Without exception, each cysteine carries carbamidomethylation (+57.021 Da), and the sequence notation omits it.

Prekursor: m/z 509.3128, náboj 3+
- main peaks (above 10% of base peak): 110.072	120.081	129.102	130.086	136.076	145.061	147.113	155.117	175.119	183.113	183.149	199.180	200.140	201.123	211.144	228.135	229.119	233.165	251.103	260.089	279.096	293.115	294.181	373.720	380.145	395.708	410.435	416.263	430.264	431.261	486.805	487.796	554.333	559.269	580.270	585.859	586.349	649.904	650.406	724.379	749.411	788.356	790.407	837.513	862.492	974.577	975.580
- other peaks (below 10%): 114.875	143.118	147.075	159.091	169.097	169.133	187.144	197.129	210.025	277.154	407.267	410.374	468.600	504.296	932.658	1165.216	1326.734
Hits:
- NLKPVHGLIFLFK (confidence 99%)
Mods: none
Molecular formula: C76H120N18O15
Theoretical neutral mass: 1524.9181 Da
Share of listed intensity explained: 44%
Bonds covered: 10 of 12
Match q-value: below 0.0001
Order taken from the database: N1-L2, P4-V5
Peak assignments: {"110.072": "imm H", "120.081": "imm F", "129.102": "y1-H2O", "130.086": "y1-NH3", "147.113": "y1", "200.140": "a2", "228.135": "b2", "277.154": "y2-NH3", "294.181": "y2", "373.720": "b7²⁺", "407.267": "y3", "430.264": "b8²⁺", "486.805": "b9²⁺", "487.796": "y8²⁺", "504.296": "PVHGL internal", "554.333": "y4", "585.859": "y10²⁺", "649.904": "y11²⁺", "650.406": "y11²⁺+i", "837.513": "y7", "974.577": "y8"}

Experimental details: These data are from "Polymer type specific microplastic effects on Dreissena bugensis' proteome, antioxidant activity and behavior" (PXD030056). The sample analysed here came from Dreissena rostriformis bugensis. Sample conditions: material: digestive gland. Cleavage enzyme: trypsin. Mass spectrometer: Q Exactive HF-X.